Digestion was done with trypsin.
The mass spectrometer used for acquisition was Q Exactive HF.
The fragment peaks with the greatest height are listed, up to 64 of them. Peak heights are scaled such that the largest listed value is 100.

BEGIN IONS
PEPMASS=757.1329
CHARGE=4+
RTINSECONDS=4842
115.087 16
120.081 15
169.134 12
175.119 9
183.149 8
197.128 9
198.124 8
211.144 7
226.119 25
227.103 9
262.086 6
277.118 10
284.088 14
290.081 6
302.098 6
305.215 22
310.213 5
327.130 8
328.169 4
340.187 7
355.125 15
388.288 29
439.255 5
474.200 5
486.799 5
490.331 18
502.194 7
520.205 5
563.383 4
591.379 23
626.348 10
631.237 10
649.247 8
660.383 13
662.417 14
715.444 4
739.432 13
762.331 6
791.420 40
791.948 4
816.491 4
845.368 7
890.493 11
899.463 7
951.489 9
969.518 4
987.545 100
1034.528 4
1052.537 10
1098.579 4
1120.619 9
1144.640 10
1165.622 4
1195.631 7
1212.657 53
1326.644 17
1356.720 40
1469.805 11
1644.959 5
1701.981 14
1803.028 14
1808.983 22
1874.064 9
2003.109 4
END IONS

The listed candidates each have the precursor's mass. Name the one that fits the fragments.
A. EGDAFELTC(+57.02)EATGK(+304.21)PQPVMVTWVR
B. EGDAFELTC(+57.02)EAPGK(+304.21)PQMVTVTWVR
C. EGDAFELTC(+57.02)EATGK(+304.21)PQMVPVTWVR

Answer: A
Tally of matched b and y ions: 15 for A, 9 for B and 13 for C.

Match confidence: almost certain, 99%
Peak assignments: 175.119 [y1], 660.383 [y5], 791.420 [y6], 890.493 [y7], 987.545 [y8], 1212.657 [y10], 1644.959 [y11], 1701.981 [y12], 1803.028 [y13], 1874.064 [y14], 2003.109 [y15], 302.098 [b3], 520.205 [b5], 649.247 [b6], 762.331 [b7], 1098.579 [y9-NH3], 1195.631 [y10-NH3], 284.088 [b3-H2O], 355.125 [b4-H2O], 502.194 [b5-H2O], 631.237 [b6-H2O], 845.368 [b8-H2O], 169.134 [int. PV-CO], 197.128 [int. PV], 198.124 [int. PQ-CO], 226.119 [int. PQ], 262.086 [int. TC(+57.02)], 277.118 [int. FE], 290.081 [int. C(+57.02)E], 328.169 [int. PVM], 490.331 [int. GK(+304.21)], 591.379 [int. TGK(+304.21)], 662.417 [int. ATGK(+304.21)], 715.444 [int. GK(+304.21)PQ], 120.081 [immonium F], 305.215 [intact tag]